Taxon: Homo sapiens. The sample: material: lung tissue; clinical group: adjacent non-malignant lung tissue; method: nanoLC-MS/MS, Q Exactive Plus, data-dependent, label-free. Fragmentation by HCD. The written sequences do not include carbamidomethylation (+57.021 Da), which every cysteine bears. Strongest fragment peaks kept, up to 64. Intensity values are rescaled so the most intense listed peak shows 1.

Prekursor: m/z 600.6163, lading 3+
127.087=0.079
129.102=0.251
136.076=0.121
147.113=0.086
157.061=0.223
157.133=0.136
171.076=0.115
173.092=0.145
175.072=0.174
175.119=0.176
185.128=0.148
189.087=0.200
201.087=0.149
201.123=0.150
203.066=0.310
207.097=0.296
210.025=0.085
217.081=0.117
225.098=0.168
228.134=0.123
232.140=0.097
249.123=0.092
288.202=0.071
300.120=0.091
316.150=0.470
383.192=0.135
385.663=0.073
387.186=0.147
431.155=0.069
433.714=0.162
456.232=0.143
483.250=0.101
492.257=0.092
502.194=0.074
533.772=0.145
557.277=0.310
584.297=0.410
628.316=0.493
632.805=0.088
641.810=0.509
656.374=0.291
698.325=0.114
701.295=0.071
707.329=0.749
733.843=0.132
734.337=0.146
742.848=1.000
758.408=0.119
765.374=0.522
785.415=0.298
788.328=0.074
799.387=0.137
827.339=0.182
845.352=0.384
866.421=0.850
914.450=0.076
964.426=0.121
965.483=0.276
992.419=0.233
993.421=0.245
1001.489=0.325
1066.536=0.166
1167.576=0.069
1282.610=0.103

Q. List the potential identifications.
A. SDIAMDTTVTHATSHGR, 99%

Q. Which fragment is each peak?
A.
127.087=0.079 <?>
129.102=0.251 <?>
136.076=0.121 <?>
147.113=0.086 <?>
157.061=0.223 <?>
157.133=0.136 <int IA-CO>
171.076=0.115 <int TS-H2O>
173.092=0.145 <int AT>
175.072=0.174 <a2>
175.119=0.176 <y1>
185.128=0.148 <int IA>
189.087=0.200 <int TS>
201.087=0.149 <?>
201.123=0.150 <int TV>
203.066=0.310 <b2>
207.097=0.296 <?>
210.025=0.085 <?>
217.081=0.117 <int DT>
225.098=0.168 <int SH>
228.134=0.123 <?>
232.140=0.097 <y2>
249.123=0.092 <?>
288.202=0.071 <?>
300.120=0.091 <?>
316.150=0.470 <b3>
383.192=0.135 <y7^2>
385.663=0.073 <?>
387.186=0.147 <b4>
431.155=0.069 <?>
433.714=0.162 <y8^2>
456.232=0.143 <y4>
483.250=0.101 <y9^2>
492.257=0.092 <?>
502.194=0.074 <?>
533.772=0.145 <y10^2>
557.277=0.310 <y5>
584.297=0.410 <y11^2>
628.316=0.493 <y6>
632.805=0.088 <y12-H2O^2>
641.810=0.509 <y12^2>
656.374=0.291 <?>
698.325=0.114 <y13-H2O^2>
701.295=0.071 <?>
707.329=0.749 <y13^2>
733.843=0.132 <y14-H2O^2>
734.337=0.146 <y14-NH3^2>
742.848=1.000 <y14^2>
758.408=0.119 <?>
765.374=0.522 <y7>
785.415=0.298 <?>
788.328=0.074 <?>
799.387=0.137 <y15^2>
827.339=0.182 <?>
845.352=0.384 <?>
866.421=0.850 <y8>
914.450=0.076 <?>
964.426=0.121 <?>
965.483=0.276 <y9>
992.419=0.233 <?>
993.421=0.245 <?>
1001.489=0.325 <?>
1066.536=0.166 <y10>
1167.576=0.069 <y11>
1282.610=0.103 <y12>

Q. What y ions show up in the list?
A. y1, y2, y4, y5, y6, y7, y8, y9, y10, y11, y12, y13, y14 and y15.

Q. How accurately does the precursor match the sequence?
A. By calculation the m/z is 600.6162, which means an error of +0.1 ppm.

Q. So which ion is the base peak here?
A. m/z 742.848 is due to y14^2, that is, the last 14 residues (AMDTTVTHATSHGR), charge 2+.